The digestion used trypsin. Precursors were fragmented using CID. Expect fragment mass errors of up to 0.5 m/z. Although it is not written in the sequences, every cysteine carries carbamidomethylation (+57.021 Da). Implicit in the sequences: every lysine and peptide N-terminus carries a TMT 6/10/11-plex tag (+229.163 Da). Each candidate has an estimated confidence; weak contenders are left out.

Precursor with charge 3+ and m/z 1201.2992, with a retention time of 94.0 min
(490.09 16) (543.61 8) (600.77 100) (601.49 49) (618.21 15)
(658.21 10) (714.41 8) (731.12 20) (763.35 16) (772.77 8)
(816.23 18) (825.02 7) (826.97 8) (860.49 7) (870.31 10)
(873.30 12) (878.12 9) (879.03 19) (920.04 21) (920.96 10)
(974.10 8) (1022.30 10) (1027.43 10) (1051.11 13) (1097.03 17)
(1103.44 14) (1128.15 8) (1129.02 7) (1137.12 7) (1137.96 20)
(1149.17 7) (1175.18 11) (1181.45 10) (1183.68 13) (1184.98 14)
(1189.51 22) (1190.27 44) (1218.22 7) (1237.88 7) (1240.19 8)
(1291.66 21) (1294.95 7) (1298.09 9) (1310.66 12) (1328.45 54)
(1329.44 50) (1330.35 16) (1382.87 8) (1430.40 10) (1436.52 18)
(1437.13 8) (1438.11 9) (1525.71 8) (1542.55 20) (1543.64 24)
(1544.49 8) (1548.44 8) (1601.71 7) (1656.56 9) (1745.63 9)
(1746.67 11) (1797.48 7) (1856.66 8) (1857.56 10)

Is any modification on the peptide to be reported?
The answer is no.

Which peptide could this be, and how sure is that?
#1 GNPSLLSETTVTINTVDSNDNPPQFLQNK, probability 99%

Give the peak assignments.
y2 at 490.09, y3 at 618.21, y4 at 731.12, y7 at 1103.44, y8(2+) at 600.77, y11 at 1543.64, y11(2+) at 772.77, y13 at 1745.63, y13(2+) at 873.30, y18(2+) at 1137.96, y20(2+) at 1237.88, y27(2+) at 1601.71, b8 at 1027.43, b11 at 1328.45, b13 at 1542.55, b14 at 1656.56, b25(2+) at 1436.52, b16-H2O(2+) at 920.04, a7 or b15-H2O(2+) at 870.31, b11 isotope at 1329.44, y11 isotope at 1544.49, y13 isotope at 1746.67

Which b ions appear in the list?
b8, b11, b13, b14 and b25.

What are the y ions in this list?
y2, y3, y4, y7, y8, y11, y13, y18, y20 and y27.

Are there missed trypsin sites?
None present.